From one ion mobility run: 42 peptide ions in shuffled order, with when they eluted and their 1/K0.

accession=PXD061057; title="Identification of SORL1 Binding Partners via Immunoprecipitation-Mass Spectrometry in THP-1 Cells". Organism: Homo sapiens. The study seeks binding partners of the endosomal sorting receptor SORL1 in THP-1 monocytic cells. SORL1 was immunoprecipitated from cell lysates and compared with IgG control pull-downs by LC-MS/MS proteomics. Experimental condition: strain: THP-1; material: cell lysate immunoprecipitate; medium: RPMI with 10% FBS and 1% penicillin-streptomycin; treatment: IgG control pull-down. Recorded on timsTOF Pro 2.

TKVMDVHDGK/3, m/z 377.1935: 6.0 min, 1/K0 0.722
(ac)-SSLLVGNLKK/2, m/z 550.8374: 23.2 min, 1/K0 0.851
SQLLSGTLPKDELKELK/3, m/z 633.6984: 24.1 min, 1/K0 0.910
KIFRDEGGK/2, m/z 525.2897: 5.1 min, 1/K0 0.821
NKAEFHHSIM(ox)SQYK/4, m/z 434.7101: 7.0 min, 1/K0 0.766
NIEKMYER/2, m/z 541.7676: 8.9 min, 1/K0 0.882
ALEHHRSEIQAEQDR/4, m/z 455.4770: 6.0 min, 1/K0 0.779
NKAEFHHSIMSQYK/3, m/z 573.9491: 9.5 min, 1/K0 0.842
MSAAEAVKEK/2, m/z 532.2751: 7.3 min, 1/K0 0.886
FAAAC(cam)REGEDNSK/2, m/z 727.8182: 6.2 min, 1/K0 0.989
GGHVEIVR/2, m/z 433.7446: 7.4 min, 1/K0 0.802
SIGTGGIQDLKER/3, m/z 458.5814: 14.4 min, 1/K0 0.792
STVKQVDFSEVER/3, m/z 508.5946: 15.7 min, 1/K0 0.788
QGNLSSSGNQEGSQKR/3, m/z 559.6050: 4.9 min, 1/K0 0.813
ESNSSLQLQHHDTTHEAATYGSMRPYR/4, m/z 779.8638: 14.3 min, 1/K0 0.986
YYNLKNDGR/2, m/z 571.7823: 7.9 min, 1/K0 0.859
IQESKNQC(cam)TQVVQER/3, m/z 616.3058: 7.9 min, 1/K0 0.825
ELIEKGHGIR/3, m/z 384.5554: 7.9 min, 1/K0 0.737
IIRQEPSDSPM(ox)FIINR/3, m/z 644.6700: 20.5 min, 1/K0 0.820
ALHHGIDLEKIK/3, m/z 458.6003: 12.3 min, 1/K0 0.768
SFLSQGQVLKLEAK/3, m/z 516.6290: 25.0 min, 1/K0 0.817
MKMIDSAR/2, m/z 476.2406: 8.7 min, 1/K0 0.814
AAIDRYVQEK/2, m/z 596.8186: 10.7 min, 1/K0 0.903
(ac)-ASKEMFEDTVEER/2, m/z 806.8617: 20.6 min, 1/K0 1.057
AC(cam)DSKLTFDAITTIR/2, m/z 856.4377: 26.2 min, 1/K0 1.104
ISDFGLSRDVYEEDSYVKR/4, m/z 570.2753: 24.0 min, 1/K0 0.845
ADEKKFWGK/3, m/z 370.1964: 8.6 min, 1/K0 0.710
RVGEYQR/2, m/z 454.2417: 2.1 min, 1/K0 0.793
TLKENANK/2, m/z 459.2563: 5.7 min, 1/K0 0.818
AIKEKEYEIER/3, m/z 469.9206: 8.7 min, 1/K0 0.762
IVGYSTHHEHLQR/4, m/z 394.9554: 7.2 min, 1/K0 0.708
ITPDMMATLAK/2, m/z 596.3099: 24.8 min, 1/K0 0.884
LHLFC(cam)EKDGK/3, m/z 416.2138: 11.9 min, 1/K0 0.739
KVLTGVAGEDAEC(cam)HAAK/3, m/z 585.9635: 9.2 min, 1/K0 0.885
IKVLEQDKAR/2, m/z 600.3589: 7.5 min, 1/K0 0.916
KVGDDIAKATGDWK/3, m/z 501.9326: 15.5 min, 1/K0 0.820
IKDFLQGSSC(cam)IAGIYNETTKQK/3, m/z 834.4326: 26.4 min, 1/K0 1.080
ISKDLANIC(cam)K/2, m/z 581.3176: 11.7 min, 1/K0 0.892
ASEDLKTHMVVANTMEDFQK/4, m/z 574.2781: 22.2 min, 1/K0 0.863
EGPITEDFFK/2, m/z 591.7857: 26.8 min, 1/K0 0.888
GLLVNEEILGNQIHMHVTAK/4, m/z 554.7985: 28.9 min, 1/K0 0.813
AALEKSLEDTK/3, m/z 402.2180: 10.2 min, 1/K0 0.731